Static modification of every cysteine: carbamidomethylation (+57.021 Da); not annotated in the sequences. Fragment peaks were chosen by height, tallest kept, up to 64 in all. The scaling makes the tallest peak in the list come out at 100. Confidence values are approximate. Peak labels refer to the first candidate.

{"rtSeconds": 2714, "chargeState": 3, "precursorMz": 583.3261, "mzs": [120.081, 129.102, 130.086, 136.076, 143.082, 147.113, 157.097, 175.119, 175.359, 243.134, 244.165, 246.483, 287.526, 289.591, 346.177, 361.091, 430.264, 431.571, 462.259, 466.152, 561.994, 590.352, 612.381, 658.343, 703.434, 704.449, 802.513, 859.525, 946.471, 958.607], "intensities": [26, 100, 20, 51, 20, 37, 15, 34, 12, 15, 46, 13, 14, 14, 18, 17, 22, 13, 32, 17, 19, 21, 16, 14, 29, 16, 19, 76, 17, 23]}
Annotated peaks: 147.113: y1 +K, 462.259: y4 +DVT, 590.352: y5 +K, 703.434: y6 +I, 802.513: y7 +V, 859.525: y8 +G, 430.264: y8++, 958.607: y9 +V, 946.471: b9, 129.102: y1-H2O, 130.086: y1-NH3, 561.994: precursor-CH4SO+++
Best match: DM(ox)KQTVAVGVIKDVTK (fairly confident, 90%)
Modifications: oxidation on M2
Formula: C75H134N20O25S
Monoisotopic mass: 1746.9550 Da
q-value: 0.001
Observed mass: 1746.956 Da

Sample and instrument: Digestion was done with trypsin. Acquisition was done on Q Exactive HF.